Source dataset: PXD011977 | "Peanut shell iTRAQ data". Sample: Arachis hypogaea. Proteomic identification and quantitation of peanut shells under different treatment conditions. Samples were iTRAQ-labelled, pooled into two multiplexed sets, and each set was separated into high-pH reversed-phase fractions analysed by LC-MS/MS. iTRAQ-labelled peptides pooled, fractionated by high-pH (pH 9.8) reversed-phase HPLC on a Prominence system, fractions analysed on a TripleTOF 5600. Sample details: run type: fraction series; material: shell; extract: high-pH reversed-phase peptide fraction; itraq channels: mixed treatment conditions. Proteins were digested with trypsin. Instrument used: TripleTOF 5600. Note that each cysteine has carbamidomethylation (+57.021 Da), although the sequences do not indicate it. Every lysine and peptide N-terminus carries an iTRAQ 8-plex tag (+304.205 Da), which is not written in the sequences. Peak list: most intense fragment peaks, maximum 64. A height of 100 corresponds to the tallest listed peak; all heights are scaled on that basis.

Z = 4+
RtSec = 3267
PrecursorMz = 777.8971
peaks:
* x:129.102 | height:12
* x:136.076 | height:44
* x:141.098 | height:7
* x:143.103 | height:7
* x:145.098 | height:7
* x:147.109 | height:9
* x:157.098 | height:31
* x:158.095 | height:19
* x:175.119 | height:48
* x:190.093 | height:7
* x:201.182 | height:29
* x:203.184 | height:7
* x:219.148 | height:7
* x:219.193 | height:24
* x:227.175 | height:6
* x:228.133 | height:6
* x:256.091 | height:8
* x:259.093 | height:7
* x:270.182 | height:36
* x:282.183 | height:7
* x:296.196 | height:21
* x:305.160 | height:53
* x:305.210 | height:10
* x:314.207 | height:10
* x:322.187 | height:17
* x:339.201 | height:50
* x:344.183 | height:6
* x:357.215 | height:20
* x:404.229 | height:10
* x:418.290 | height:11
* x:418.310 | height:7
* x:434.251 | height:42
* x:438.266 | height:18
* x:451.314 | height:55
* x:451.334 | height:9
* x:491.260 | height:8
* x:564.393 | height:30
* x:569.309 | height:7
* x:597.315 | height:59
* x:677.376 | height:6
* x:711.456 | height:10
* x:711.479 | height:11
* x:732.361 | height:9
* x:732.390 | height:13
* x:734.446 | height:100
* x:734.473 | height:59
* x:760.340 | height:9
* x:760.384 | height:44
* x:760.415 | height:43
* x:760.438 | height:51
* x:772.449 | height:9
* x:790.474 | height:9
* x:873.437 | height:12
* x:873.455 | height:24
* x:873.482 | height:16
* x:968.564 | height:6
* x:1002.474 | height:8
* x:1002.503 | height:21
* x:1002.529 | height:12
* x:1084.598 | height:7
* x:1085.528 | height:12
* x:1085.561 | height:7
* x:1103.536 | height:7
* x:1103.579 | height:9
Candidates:
  EYYIETFGTNVQIYDQEFLK (confidence 99%)
Modifications: only the fixed ones | Chemical formula: C131[13C]14H214N30[15N]2O43 | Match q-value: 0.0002 | Measured neutral mass: 3107.559 Da | Residues whose order the peaks leave open: F7-D15, Q16-E17
Peak assignments: 136.076: imm. Y, 305.210: tag ion, 434.251: b1, 451.314: y1, 564.393: y2, 569.309: a2, 597.315: b2, 711.479: y3, 732.390: a3, 760.384: b3, 873.455: b4, 968.564: y5, 1002.503: b5, 1085.528: b6-18, 1103.536: b6